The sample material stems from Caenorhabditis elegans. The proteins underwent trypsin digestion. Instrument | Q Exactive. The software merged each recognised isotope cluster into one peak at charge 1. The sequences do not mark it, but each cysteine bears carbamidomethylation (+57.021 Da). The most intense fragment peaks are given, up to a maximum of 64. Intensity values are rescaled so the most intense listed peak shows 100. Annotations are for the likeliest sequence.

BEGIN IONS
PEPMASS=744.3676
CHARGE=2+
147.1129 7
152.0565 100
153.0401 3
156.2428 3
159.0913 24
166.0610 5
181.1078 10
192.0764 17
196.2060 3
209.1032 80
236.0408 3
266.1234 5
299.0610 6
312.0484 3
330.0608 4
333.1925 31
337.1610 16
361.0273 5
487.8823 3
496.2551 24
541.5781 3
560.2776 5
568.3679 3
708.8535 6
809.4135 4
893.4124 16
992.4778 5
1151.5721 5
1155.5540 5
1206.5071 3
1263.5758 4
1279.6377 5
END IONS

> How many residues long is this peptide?
A total of 12 residues.

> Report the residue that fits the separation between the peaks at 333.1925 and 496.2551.
For a gap of 163.0626, the match is tyrosine (Y), with residue mass 163.0633.

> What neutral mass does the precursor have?
The m/z less the proton mass (1.00728), all multiplied by 2, is 1486.721 Da.

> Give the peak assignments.
147.1129 -> y1, 333.1925 -> y2, 496.2551 -> y3, 809.4135 -> y6, 1151.5721 -> y9, 1279.6377 -> y10, 708.8535 -> y11²⁺, 209.1032 -> b2, 337.1610 -> b3, 893.4124 -> b8, 992.4778 -> b9, 1155.5540 -> b10, 181.1078 -> a2, 266.1234 -> internal HQ, 159.0913 -> imm(W)

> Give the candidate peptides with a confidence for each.
AHQNVEDVVYWK (confidence 99%)